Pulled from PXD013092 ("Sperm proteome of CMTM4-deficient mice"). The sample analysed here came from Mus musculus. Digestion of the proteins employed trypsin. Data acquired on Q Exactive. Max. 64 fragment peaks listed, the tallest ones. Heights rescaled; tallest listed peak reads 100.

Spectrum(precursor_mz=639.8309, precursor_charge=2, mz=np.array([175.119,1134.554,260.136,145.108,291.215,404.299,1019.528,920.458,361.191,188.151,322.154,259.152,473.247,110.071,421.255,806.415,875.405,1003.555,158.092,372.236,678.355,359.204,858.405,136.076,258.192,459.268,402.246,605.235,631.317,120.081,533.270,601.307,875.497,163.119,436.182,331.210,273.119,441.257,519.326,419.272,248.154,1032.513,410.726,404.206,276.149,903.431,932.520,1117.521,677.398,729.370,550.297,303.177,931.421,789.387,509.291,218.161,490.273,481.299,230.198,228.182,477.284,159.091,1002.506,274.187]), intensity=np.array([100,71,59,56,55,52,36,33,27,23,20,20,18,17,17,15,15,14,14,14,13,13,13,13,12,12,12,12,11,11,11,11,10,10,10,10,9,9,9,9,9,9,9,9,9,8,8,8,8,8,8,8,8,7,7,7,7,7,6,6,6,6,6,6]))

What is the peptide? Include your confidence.
[+144.1021]-DVNQQEFVR
Match confidence: 0.99
Runners-up: -

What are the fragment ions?
120.081: F immonium; 145.108: cleaved tag; 158.092: y1-NH3; 175.119: y1; 260.136: b1; 274.187: y2; 331.210: a2; 359.204: b2; 421.255: y3; 473.247: b3; 533.270: y4-NH3; 550.297: y4; 601.307: b4; 631.317: p-NH3++; 678.355: y5; 729.370: b5; 789.387: y6-NH3; 806.415: y6; 858.405: b6; 903.431: y7-NH3; 920.458: y7; 1002.506: y8-NH3; 1019.528: y8